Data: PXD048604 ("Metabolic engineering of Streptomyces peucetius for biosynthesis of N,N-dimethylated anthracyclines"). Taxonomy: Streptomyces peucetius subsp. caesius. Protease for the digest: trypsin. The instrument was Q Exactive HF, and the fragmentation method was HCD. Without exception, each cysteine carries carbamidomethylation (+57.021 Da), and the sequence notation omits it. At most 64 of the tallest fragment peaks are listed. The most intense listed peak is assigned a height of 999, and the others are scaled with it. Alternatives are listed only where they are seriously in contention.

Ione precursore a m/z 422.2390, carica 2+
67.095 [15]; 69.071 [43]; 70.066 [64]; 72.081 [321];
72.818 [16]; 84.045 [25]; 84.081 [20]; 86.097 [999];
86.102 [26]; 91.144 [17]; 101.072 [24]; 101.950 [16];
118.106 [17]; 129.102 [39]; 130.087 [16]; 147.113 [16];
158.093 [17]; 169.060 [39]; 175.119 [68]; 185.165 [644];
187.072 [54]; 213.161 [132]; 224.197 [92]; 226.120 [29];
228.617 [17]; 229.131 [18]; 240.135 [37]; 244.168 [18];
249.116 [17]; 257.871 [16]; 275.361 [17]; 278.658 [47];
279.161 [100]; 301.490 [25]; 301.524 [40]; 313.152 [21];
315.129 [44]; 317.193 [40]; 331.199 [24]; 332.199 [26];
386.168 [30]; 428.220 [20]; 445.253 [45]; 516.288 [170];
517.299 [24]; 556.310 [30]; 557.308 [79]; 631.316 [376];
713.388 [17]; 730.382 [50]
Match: IVDAQAAR (confidence 99%)
Mods: none
Chemical formula: C35H62N12O12
Neutral mass: 842.463 Da
Residues whose order the peaks leave open: none
Fragment assignments: 86.097 = Imm-L/I; 185.165 = a2; 631.316 = y6; 72.081 = Imm-V; 516.288 = y5; 213.161 = b2; 175.119 = y1; 187.072 = internal-DA; 730.382 = y7; 445.253 = y4; 315.129 = internal-DAQ; 317.193 = y3; 386.168 = internal-DAQA; 84.045 = Imm-Q-17; 101.072 = Imm-Q; 428.220 = y4-17; 229.131 = y2-17; 158.093 = y1-17